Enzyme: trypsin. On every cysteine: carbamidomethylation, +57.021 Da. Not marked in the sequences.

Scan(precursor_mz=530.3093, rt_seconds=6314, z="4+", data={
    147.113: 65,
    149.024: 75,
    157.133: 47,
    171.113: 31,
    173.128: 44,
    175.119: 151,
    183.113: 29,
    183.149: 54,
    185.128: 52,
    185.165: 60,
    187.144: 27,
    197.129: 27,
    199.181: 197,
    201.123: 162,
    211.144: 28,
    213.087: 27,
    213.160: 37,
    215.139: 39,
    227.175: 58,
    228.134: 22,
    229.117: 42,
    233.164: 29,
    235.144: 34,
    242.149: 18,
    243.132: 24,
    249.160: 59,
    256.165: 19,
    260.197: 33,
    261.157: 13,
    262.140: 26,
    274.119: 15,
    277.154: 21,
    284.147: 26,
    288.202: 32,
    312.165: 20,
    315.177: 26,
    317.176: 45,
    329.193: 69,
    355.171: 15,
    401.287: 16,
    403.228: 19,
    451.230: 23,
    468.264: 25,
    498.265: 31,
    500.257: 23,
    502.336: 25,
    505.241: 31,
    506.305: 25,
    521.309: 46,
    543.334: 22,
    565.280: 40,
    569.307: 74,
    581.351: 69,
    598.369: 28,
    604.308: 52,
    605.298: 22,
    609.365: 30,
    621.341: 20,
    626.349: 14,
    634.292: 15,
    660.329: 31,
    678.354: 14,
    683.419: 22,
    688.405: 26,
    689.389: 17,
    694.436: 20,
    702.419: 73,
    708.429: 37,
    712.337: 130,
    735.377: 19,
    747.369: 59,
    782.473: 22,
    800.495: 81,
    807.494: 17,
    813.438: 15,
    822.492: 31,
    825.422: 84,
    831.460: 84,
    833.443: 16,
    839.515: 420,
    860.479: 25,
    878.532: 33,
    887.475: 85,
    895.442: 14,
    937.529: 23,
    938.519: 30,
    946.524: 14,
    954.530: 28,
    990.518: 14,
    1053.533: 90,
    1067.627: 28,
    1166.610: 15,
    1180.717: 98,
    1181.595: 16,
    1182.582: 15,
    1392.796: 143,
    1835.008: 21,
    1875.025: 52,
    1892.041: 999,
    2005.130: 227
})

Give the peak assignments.
mz,ion
175.12,y1 +R
329.19,y3 +PG
598.37,y5 +LR
839.52,y8 +GAI
1067.63,y10 +ID
1180.72,y11 +I
1392.80,y13 +PD
1835.01,y17
1892.04,y18 +G
946.52,y18²⁺
2005.13,y19 +I
227.18,b2 +II
312.17,y3-NH3
468.26,y4-NH3
581.35,y5-NH3
694.44,y6-NH3
822.49,y8-NH3
937.53,y9-NH3
1875.03,y18-NH3
199.18,a2
157.13,int(AI-CO)
171.11,int(IG)
185.13,int(AI)
201.12,int(DI-CO)
213.09,int(PD)
229.12,int(DI)
242.15,int(IGA)

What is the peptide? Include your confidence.
IIGATNRPDIIDGAILRPGR [confident, 99%]